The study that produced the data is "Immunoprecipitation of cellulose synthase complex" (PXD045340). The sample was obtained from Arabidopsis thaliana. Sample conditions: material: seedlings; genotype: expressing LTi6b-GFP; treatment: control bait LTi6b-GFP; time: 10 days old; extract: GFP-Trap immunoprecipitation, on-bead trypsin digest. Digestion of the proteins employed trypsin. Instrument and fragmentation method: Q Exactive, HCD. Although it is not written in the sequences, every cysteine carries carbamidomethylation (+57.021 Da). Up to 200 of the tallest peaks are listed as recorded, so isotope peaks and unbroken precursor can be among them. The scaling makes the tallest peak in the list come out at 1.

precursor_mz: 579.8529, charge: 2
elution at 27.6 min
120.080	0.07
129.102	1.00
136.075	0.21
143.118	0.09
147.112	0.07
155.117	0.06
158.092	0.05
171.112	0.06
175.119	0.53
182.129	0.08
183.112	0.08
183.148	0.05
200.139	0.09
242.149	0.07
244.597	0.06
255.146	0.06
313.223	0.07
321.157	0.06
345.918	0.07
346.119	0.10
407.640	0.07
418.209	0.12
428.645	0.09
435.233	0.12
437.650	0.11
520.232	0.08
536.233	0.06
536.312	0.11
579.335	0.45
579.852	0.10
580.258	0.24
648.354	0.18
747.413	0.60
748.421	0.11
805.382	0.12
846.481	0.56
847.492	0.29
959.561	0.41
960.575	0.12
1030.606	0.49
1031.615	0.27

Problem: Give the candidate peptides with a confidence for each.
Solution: KAIVVNVPYR [99%]

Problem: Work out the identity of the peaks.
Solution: 175.12 -> y1 | 435.23 -> y3 | 747.41 -> y6 | 846.48 -> y7 | 959.56 -> y8 | 1030.61 -> y9 | 200.14 -> b2 | 313.22 -> b3 | 158.09 -> y1-NH3 | 321.16 -> y2-NH3 | 418.21 -> y3-NH3 | 182.13 -> b2-H2O | 183.11 -> b2-NH3 | 579.85 -> precursor++ | 136.08 -> Y immonium | 748.42 -> y6 iso1 | 1031.62 -> y9 iso1

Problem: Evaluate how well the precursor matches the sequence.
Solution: Referenced to the computed m/z of 579.8533, the error is -0.7 ppm.